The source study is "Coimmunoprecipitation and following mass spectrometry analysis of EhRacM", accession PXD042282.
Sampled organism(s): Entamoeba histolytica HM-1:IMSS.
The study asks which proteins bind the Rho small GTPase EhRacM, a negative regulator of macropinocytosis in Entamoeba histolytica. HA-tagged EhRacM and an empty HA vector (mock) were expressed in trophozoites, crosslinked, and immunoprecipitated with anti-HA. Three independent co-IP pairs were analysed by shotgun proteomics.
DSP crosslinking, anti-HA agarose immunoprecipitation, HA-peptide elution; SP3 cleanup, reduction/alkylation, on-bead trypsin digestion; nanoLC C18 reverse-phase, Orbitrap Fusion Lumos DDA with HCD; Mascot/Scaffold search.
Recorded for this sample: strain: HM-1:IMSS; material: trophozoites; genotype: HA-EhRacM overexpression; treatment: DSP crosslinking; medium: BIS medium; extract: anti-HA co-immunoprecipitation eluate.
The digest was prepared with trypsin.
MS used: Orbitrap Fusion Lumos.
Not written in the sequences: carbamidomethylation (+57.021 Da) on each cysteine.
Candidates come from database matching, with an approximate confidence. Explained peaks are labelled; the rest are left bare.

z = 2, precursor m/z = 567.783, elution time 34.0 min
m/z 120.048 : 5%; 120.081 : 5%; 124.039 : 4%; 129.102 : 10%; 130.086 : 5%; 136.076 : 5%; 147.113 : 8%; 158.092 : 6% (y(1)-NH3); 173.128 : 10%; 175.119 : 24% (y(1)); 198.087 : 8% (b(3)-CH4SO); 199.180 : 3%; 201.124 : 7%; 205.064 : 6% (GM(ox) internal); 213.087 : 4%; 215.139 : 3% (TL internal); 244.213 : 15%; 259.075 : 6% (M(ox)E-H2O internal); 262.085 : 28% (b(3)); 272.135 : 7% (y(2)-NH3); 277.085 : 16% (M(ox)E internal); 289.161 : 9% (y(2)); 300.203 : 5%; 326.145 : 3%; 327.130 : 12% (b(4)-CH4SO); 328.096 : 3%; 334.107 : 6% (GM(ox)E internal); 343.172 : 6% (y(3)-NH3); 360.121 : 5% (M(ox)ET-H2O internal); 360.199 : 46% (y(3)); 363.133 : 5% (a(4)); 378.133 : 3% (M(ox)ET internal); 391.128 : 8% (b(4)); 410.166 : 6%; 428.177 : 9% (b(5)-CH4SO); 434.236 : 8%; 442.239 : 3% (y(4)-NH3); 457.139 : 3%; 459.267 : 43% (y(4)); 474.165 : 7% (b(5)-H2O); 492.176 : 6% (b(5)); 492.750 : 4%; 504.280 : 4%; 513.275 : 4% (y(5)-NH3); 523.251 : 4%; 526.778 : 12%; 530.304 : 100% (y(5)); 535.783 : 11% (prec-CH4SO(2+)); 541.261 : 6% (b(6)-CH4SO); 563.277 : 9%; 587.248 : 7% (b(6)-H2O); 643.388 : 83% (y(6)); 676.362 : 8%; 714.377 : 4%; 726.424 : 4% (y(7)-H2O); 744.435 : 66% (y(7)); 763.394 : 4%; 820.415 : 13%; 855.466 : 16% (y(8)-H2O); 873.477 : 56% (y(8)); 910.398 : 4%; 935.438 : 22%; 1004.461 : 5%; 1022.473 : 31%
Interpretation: GGM(ox)ETLAVANR 99%
Explained intensity: 73% | Backbone bonds with an ion: 8 of 10 | Source protein: Uncharacterized protein (EHI_083620, C4M946) | Order not shown by the fragments: G1-M3